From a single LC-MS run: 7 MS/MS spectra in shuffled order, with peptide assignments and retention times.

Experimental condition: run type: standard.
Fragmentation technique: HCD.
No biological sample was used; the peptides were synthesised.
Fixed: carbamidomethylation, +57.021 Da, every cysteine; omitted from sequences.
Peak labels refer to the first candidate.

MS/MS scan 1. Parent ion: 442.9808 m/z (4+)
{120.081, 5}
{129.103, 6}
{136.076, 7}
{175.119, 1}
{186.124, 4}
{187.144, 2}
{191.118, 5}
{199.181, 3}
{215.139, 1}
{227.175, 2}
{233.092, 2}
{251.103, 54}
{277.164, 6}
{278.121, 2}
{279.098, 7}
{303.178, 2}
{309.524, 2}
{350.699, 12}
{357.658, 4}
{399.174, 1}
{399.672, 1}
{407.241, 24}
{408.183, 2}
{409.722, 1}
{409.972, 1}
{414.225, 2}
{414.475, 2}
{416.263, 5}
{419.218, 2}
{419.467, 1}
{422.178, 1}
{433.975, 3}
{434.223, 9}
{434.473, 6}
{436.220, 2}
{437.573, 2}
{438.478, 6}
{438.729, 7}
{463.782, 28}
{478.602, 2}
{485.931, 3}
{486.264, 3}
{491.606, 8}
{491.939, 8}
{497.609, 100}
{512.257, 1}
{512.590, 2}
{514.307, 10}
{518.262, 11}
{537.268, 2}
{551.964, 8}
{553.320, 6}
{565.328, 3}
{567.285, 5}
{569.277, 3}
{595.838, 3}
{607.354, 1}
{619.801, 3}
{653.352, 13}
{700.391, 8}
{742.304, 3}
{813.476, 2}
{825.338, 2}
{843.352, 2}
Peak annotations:
120.081	imm(F)
136.076	imm(Y)
175.119	y1+
186.124	int(GK)
187.144	int(TL-CO)
199.181	int(LI-CO)
215.139	int(TL)
227.175	int(LI)
251.103	a2+
277.164	y4++
279.098	b2+
303.178	y2+
309.524	y7+++
350.699	y5++
407.241	y6++
414.225	y13++++
414.475	y13++++ 13C
416.263	y3+
422.178	b7++
438.478	precursor-H2O++++
438.729	precursor-NH3++++
463.782	y7++
478.602	y11+++
497.609	y12+++
514.307	y8++
551.964	y13+++
553.320	y4+
595.838	y9++
653.352	y10++
700.391	y5+
742.304	b6+
813.476	y6+
825.338	b7-H2O+
843.352	b7+
Match: DYGKDYTLIFHLQR - 0.99
Elution time: 41.2 minutes

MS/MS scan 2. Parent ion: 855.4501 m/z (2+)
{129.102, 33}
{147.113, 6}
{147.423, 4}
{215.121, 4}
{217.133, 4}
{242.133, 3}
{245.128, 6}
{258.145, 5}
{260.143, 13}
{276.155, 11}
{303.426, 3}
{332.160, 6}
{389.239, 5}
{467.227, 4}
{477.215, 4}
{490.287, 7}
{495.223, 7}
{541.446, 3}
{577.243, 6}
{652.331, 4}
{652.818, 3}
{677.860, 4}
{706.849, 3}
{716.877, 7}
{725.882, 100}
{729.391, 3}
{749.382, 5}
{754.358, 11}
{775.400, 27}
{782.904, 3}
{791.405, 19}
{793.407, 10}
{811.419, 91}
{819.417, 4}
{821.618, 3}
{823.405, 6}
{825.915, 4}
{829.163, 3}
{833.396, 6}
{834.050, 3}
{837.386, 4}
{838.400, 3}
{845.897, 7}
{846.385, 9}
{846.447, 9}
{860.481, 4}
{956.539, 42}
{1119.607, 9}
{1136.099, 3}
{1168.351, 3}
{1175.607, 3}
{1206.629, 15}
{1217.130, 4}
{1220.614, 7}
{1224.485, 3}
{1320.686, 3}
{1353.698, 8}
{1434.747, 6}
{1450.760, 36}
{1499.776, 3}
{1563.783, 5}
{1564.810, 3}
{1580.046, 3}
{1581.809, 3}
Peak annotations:
129.102	y1-H2O+
147.113	y1+
217.133	int(PF-CO)
242.133	b2-H2O+
245.128	int(PF)
258.145	y2-H2O+
260.143	b2+
276.155	y2+
332.160	int(PFS)
389.239	y3+
490.287	y4+
495.223	int(PFSY)
652.331	b11-H2O++
652.818	b11-NH3++
716.877	y12-H2O++
725.882	y12++
754.358	b6+
791.405	y13++
833.396	b7-H2O+
846.447	precursor-H2O++
956.539	y8+
1119.607	y9+
1206.629	y10+
1220.614	b10+
1353.698	y11+
1434.747	b12+
1450.760	y12+
1563.783	b13+
1581.809	y13+
Match: KMPFSYPQQITIEK - 0.99
Elution time: 37.6 minutes

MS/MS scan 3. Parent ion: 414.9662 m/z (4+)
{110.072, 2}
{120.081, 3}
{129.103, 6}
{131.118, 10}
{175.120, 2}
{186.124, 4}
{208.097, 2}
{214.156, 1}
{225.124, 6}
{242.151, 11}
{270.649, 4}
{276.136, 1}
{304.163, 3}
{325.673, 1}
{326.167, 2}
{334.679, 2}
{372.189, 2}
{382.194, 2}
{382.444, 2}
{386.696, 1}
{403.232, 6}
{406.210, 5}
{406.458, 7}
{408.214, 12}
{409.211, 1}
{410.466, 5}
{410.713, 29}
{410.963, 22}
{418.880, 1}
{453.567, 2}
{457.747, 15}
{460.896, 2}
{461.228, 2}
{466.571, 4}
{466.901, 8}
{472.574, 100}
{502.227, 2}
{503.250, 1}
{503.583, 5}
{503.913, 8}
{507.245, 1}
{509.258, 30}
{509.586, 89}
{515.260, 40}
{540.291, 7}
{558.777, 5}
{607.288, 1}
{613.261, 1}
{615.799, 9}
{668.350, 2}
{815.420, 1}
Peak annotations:
110.072	imm(H)
120.081	imm(F)
175.120	y1+
186.124	int(GK)
214.156	a2+
225.124	b2-NH3+
242.151	b2+
270.649	y4++
276.136	int(FQ)
304.163	y2+
325.673	y5-H2O++
326.167	y5-NH3++
334.679	y5++
372.189	b7++
386.696	y13++++
403.232	y3+
408.214	y6++
410.466	precursor-H2O++++
410.713	precursor-NH3++++
410.963	precursor-NH3++++ 13C
418.880	b11+++
453.567	y11+++
457.747	y7++
472.574	y12+++
515.260	y8++
540.291	y4+
558.777	y9++
607.288	y10-NH3++
615.799	y10++
668.350	y5+
815.420	y6+
Match: LQGKNSDVFQHVER - 0.99
Elution time: 21.2 minutes

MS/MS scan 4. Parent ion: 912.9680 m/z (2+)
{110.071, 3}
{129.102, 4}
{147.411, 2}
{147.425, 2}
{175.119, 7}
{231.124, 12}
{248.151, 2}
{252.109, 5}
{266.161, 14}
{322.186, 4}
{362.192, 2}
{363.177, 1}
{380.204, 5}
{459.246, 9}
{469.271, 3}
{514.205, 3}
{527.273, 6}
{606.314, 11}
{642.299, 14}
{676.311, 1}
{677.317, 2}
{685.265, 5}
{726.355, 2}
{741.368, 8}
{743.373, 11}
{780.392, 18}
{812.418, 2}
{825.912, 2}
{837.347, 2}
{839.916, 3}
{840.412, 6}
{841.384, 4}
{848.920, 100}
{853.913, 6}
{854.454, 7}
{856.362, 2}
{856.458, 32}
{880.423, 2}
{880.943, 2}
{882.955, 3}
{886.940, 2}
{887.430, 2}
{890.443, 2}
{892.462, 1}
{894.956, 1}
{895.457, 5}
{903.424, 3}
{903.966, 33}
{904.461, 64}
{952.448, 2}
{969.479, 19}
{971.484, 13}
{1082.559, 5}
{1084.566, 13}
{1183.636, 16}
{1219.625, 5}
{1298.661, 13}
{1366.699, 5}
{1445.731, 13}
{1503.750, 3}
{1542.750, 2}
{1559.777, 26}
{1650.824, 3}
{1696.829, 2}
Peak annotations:
110.071	imm(H)
175.119	y1+
248.151	b2-H2O+
252.109	int(HN)
266.161	b2+
322.186	y2+
362.192	b3-H2O+
363.177	b3-NH3+
380.204	b3+
459.246	y3+
514.205	int(HNFD)
527.273	b4+
606.314	y4+
642.299	b5+
741.368	b6+
743.373	y5+
780.392	y12++
825.912	b13++
839.916	y13-H2O++
840.412	y13-NH3++
848.920	y13++
854.454	b7+
856.458	y6+
903.966	precursor-H2O++
904.461	precursor-NH3++
952.448	b8-NH3+
969.479	b8+
971.484	y7+
1082.559	b9+
1084.566	y8+
1183.636	y9+
1219.625	b10+
1298.661	y10+
1366.699	b11+
1445.731	y11+
1503.750	b12+
1542.750	y12-NH3+
1559.777	y12+
1650.824	b13+
1696.829	y13+
Match: KHNFDVLDLHFHFR - 0.99
Elution time: 39.5 minutes

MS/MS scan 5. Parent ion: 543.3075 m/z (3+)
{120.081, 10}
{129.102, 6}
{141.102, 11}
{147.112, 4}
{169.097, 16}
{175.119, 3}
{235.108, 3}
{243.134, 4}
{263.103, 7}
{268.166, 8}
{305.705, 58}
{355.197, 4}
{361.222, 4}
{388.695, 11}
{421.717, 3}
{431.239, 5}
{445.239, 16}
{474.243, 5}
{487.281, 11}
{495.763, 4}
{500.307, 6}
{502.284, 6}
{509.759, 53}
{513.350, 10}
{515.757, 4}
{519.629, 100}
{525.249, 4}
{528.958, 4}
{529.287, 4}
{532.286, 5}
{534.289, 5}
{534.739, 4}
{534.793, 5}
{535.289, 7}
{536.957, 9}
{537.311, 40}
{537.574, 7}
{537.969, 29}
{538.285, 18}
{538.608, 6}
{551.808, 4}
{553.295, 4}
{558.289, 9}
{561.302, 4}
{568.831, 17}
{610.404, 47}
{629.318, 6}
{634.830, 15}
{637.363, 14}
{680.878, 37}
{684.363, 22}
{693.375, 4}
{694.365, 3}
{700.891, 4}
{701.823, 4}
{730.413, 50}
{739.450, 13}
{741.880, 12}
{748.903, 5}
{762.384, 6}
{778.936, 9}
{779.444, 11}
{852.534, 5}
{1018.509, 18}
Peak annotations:
120.081	imm(F)
141.102	a2+
169.097	b2+
175.119	y1+
243.134	int(LE)
268.166	b3+
305.705	y5++
355.197	b4+
361.222	y6-H2O++
388.695	b7++
445.239	b8++
474.243	b5-H2O+
487.281	y12+++
500.307	y8++
509.759	b9++
513.350	y4+
519.629	y13+++
537.311	precursor-H2O+++
558.289	b10++
568.831	y9++
610.404	y5+
629.318	b6+
637.363	y10++
680.878	y11++
730.413	y12++
739.450	y6+
778.936	y13++
779.444	y13++ 13C
852.534	y7+
1018.509	b9+
Match: APVSHHFLEPPKIR - 0.99
Elution time: 26.2 minutes

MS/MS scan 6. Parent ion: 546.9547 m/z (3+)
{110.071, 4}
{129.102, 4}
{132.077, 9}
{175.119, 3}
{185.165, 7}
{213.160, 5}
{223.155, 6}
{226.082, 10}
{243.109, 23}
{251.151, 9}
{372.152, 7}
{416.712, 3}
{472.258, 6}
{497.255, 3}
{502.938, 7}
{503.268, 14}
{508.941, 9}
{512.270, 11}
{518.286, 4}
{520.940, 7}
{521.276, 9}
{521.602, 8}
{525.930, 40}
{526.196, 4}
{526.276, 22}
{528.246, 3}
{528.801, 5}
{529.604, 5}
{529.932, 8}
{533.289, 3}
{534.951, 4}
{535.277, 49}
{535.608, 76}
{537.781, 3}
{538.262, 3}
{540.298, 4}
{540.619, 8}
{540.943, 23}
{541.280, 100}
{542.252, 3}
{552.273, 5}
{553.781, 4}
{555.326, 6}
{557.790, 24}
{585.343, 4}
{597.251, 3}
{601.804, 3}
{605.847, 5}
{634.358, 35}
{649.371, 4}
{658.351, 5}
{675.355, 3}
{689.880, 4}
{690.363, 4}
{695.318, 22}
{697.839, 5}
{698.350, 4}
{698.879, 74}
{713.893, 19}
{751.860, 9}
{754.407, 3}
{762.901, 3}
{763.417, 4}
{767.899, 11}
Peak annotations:
110.071	imm(H)
175.119	y1+
226.082	b2-NH3+
243.109	b2+
372.152	b3+
472.258	int(LLNM)
508.941	y13+++
533.289	y4+
541.280	precursor-NH3+++
555.326	y9++
601.804	b11-H2O++
605.847	y10++
634.358	y11++
689.880	y12-H2O++
690.363	y12-NH3++
698.879	y12++
Match: NQEGTGHRLLNMLR - 0.99
Elution time: 30.8 minutes

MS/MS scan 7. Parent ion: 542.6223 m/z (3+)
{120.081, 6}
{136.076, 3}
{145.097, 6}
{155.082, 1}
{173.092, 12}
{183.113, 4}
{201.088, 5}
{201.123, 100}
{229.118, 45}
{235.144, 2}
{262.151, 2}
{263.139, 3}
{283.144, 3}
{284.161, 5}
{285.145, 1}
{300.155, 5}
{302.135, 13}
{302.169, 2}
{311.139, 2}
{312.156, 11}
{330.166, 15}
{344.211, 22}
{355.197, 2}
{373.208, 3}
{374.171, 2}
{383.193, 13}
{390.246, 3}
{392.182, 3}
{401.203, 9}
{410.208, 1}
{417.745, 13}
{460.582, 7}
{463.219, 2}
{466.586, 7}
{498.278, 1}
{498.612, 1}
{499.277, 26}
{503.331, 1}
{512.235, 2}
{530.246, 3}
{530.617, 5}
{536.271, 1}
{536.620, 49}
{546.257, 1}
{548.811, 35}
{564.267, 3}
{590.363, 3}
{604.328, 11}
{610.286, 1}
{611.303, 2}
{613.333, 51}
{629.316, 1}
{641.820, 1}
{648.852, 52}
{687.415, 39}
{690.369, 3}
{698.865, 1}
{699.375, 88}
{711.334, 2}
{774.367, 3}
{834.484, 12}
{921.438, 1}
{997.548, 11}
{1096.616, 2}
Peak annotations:
120.081	imm(F)
136.076	imm(Y)
145.097	int(TA-CO)
155.082	int(TA-H2O)
173.092	int(TA)
201.088	int(AE)
201.123	a2+
229.118	b2+
235.144	int(VY-CO)
262.151	y2+
263.139	int(VY)
283.144	int(YF-CO)
300.155	int(AEV)
302.135	int(TAE)
302.169	a3+
311.139	int(YF)
312.156	b3-H2O+
330.166	b3+
344.211	y6++
373.208	a4+
374.171	int(EVY-H2O)
383.193	b4-H2O+
390.246	y3+
392.182	int(EVY)
401.203	b4+
410.208	int(VYF)
417.745	y7++
463.219	int(AEVY)
466.586	y12+++
499.277	y8++
503.331	y4+
512.235	b5-H2O+
530.246	b5+
536.620	precursor-H2O+++
548.811	y9++
590.363	y5+
604.328	y10-H2O++
611.303	b6-H2O+
613.333	y10++
629.316	b6+
648.852	y11++
687.415	y6+
690.369	y12-H2O++
699.375	y12++
774.367	b7-H2O+
834.484	y7+
921.438	b8-H2O+
997.548	y8+
1096.616	y9+
Match: DLTAEVYFPSIKSR - 0.99
Elution time: 42.0 minutes